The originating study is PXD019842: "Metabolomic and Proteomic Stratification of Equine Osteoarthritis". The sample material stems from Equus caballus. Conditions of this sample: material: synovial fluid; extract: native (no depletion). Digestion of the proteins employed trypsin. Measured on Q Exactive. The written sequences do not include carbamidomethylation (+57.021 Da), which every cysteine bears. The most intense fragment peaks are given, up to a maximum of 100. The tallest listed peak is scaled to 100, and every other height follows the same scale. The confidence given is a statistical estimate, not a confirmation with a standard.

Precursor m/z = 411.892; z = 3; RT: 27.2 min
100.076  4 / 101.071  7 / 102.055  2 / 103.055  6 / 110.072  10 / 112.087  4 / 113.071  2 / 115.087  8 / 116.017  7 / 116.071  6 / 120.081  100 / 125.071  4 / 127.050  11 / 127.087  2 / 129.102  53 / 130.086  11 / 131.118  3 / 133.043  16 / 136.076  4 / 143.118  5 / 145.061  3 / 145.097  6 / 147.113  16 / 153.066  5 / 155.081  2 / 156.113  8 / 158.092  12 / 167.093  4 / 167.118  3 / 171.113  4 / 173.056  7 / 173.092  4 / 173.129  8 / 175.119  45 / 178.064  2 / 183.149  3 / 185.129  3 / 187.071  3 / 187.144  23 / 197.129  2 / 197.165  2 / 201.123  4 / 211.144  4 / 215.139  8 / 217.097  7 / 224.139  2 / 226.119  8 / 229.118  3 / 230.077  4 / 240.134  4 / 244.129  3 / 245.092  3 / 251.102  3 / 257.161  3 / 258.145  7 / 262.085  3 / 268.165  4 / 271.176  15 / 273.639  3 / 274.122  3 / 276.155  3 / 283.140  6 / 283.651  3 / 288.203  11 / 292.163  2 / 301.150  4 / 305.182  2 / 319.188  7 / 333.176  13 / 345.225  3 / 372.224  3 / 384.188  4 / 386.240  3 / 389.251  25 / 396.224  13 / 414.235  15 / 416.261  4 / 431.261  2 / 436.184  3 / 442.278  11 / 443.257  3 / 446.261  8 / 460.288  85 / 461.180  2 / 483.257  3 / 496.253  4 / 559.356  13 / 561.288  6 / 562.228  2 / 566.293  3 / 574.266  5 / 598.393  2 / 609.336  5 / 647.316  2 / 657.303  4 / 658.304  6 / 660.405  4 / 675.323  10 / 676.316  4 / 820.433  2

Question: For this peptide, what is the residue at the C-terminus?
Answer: That is arginine (R).

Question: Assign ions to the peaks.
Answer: 175.12 is y1 +R, 288.20 is y2 +L, 389.25 is y3 +T, 460.29 is y4 +A, 559.36 is y5 +V, 660.41 is y6 +T, 820.43 is y7 +C, 173.06 is b2 +GD, 301.15 is b3 +K, 414.24 is b4 +L, 574.27 is b5 +C, 158.09 is y1-NH3, 271.18 is y2-NH3, 372.22 is y3-NH3, 442.28 is y4-H2O, 443.26 is y4-NH3, 283.14 is b3-H2O, 396.22 is b4-H2O, 657.30 is b6-H2O, 145.06 is a2, 386.24 is a4, 112.09 is R-NH3 immonium, 133.04 is C(cam) immonium

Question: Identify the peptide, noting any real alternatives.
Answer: GDKLCTVATLR (confident)

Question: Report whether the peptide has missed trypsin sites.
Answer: 1: after K3.

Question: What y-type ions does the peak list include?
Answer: y1, y2, y3, y4, y5, y6 and y7.

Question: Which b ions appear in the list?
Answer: b2, b3, b4 and b5.

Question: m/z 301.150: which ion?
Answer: m/z 301.150 represents b3, namely the first 3 residues (GDK), charge 1+.